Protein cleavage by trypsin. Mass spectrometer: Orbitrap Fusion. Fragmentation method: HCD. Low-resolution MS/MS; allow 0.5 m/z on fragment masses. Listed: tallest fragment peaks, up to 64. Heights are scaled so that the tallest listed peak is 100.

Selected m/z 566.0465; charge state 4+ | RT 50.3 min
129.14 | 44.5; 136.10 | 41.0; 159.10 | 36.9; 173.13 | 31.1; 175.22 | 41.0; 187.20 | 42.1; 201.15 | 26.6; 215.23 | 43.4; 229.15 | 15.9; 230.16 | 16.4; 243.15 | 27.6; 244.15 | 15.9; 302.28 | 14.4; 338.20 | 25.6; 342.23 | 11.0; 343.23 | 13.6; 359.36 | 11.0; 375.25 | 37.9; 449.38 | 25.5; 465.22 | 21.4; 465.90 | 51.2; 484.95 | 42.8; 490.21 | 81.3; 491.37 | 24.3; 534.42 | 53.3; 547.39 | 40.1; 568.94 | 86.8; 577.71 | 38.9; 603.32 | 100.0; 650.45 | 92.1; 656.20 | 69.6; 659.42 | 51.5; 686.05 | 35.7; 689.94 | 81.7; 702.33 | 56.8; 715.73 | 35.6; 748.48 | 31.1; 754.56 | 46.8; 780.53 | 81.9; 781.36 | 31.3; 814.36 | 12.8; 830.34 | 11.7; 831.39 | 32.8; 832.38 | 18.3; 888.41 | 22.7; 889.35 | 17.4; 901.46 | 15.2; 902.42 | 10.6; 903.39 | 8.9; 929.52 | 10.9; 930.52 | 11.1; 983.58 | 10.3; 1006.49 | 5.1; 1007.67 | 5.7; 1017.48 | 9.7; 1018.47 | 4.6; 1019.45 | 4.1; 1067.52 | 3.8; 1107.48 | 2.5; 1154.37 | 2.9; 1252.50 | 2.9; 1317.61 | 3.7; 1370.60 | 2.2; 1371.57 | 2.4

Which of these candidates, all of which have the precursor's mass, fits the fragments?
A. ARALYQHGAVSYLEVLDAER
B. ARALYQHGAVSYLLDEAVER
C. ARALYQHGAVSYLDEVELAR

A - ARALYQHGAVSYLEVLDAER. b and y ion matches: 20 for A, 18 for B and 15 for C.

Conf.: highly likely, 85%
Lower-ranked matches: ARALYQHGAVSYIEVLDAER (less likely, 10%)
Fragment matches (top candidate):
175.22: y1
375.25: y3
490.21: y4
603.32: y5
302.28: y5^2
702.33: y6
831.39: y7
1107.48: y9
1017.48: y18^2
449.38: b8^2
484.95: b9^2
1067.52: b10
534.42: b10^2
577.71: b11^2
1317.61: b12
659.42: b12^2
715.73: b13^2
780.53: b14^2
830.34: b15^2
814.36: y7-NH3
568.94: b11-H2O^2
650.45: b12-H2O^2
136.10: Imm-Y
491.37: y4 M+1
832.38: y7 M+1